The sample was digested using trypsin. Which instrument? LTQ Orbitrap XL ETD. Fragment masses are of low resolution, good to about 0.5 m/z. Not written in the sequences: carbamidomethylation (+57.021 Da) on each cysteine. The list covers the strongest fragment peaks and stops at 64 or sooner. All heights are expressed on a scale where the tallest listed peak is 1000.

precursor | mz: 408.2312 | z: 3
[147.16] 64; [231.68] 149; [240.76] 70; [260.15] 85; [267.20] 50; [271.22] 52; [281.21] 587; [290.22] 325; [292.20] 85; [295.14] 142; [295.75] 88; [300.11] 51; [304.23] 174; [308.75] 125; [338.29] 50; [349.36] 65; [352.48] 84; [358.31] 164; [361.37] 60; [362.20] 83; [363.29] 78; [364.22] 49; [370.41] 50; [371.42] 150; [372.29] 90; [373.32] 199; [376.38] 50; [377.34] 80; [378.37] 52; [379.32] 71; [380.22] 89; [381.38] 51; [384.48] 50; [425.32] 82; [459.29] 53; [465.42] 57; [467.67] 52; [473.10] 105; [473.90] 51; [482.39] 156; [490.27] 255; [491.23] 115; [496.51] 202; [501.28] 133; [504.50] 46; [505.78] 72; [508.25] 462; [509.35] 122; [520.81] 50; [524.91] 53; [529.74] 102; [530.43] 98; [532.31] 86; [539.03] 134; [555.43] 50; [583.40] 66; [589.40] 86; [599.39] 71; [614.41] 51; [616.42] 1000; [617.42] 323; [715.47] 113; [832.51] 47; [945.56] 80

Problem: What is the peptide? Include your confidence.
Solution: EHQIVDQLIK (0.99)

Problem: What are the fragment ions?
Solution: 147.16 y1, 260.15 y2, 267.20 b2, 304.23 b5^2+, 308.75 y5^2+, 358.31 y6^2+, 373.32 y3, 482.39 b8^2+, 490.27 b4-H2O, 501.28 y4, 508.25 b4, 509.35 b4 iso1, 599.39 y5-NH3, 616.42 y5, 617.42 y5 iso1, 715.47 y6, 832.51 b7-H2O

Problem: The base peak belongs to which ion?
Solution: The identity of the m/z 616.42 peak is y5: the last 5 residues (DQLIK), charge 1+.

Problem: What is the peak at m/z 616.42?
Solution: The signal at m/z 616.42 is annotated y5: the last 5 residues (DQLIK), charge 1+.